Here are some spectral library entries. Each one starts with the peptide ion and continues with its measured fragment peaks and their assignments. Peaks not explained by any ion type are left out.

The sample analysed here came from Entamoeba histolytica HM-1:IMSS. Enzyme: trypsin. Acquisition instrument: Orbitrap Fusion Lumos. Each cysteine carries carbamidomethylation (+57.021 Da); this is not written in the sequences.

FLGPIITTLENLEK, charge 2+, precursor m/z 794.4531
155.0815 34 int(GP)
183.1491 40 int(PI-CO)
211.1442 19 int(PI)
215.1392 9 int(IT)
233.1649 62 a2
243.1344 6 int(LE)
258.1450 5 y2-H2O
261.1593 18 b2
268.1658 46 int(LGP)
276.1560 6 y2
318.1811 9 b3
324.2281 7 int(PII)
357.1778 5 int(LEN)
381.2500 8 int(LGPI)
389.2394 5 y3
500.3231 6 a5
503.2818 15 y4
528.3185 7 b5
632.3253 15 y5
635.8621 11 y11++
745.4095 13 y6
846.4565 29 y7
947.5032 100 y8
1060.5864 74 y9
1173.6713 13 y10
1270.7274 14 y11
1327.7458 41 y12
Confidence in the match: firm

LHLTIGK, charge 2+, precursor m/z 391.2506
84.0807 33 imm K-NH3
86.0963 100 imm L/I
110.0711 20 imm H
129.1021 30 y1-H2O
130.0861 18 y1-NH3
147.1127 28 y1
201.1234 6 y4-NH3++
204.1342 18 y2
223.1552 12 a2
251.1501 27 b2
317.2176 8 y3
334.7079 38 y6++
418.2662 12 y4
531.3494 21 y5
Confidence in the match: firm

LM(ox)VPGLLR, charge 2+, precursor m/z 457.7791
175.1190 13 y1
197.1285 15 b2-CH4SO
261.1267 50 b2
268.1658 4 int(PGL)
278.1840 6 y5++
360.1952 7 b3
425.7792 6 prec-CH4SO++
538.3342 6 y5-NH3
555.3610 100 y5
654.4290 51 y6
737.4663 6 y7-CH4SO
801.4653 7 y7
Confidence in the match: firm

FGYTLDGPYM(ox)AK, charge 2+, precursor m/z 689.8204
147.1127 21 y1
177.1021 16 a2
205.0972 41 b2
218.1498 13 y2
304.1290 21 int(GYT-H2O)
322.1394 16 int(GYT)
365.1854 21 y3
368.1612 22 b3
451.1980 26 b4-H2O
469.2079 15 b4
618.3235 65 y6-CH4SO
625.2999 22 y5
682.3220 100 y6
733.3503 64 y7-CH4SO
797.3484 90 y7
846.4337 40 y8-CH4SO
910.4324 56 y8
947.4822 48 y9-CH4SO
1011.4794 52 y9
1167.5636 15 y11-CH4SO
1231.5673 13 y11
Confidence in the match: firm

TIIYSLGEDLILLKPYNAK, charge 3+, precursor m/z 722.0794
187.1440 100 a2
199.1802 8 int(II-CO)
201.1233 15 y2-NH3
215.1389 54 b2
227.1754 7 int(II)
249.1596 14 int(IY-CO)
277.1541 9 int(IY)
328.2219 9 b3
332.1924 5 y3
346.1754 8 int(IYS-H2O)
364.1871 6 int(IYS)
415.1815 7 int(LGED)
592.3082 37 y5
720.4039 16 y6
737.4189 12 y13++
793.9613 7 y14++
833.4904 15 y7
837.4785 11 y15++
919.0104 8 y16++
946.5730 26 y8
1059.6520 12 y9
1172.7379 6 y10
1473.8423 8 y13
Confidence in the match: firm